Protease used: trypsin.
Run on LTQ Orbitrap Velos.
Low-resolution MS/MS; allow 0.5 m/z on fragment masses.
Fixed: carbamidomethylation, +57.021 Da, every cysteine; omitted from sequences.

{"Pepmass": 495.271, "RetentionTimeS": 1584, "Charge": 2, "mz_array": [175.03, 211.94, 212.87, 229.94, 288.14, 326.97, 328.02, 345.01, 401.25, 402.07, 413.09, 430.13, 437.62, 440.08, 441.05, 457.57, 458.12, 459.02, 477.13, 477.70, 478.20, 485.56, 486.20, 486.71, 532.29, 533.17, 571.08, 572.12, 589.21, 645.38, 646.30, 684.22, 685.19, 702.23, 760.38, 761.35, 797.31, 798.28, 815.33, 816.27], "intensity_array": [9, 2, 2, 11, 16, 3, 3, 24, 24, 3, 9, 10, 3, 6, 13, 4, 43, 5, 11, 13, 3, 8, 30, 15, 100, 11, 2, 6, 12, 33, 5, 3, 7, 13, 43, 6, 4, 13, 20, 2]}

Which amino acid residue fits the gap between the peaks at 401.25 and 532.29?
A residue mass of 131.04, that of methionine (M), matches the observed gap of 131.04.

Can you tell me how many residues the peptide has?
The peptide has 9 residues.

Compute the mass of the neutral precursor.
Take the m/z, subtract 1.00728, multiply what remains by 2, and you get 988.527 Da.

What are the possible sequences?
[Acetyl]-MVAGMLGLR, probability 90%

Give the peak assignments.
{"175.03": "y1", "288.14": "y2", "345.01": "y3", "458.12": "y4", "229.94": "y4++", "589.21": "y5", "401.25": "b4", "532.29": "b5", "645.38": "b6", "702.23": "b7", "815.33": "b8", "328.02": "y3-NH3", "572.12": "y5-NH3", "684.22": "b7-H2O", "797.31": "b8-H2O", "486.20": "p-H2O++", "402.07": "b4 isotope", "459.02": "y4 isotope", "533.17": "b5 isotope"}

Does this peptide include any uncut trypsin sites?
No, none.

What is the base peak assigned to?
Identity of m/z 532.29: b5 - the first 5 residues (MVAGM), charge 1+.

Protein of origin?
Methyl-CpG-binding protein 2 (MECP2, P51608), residues 1 to 9.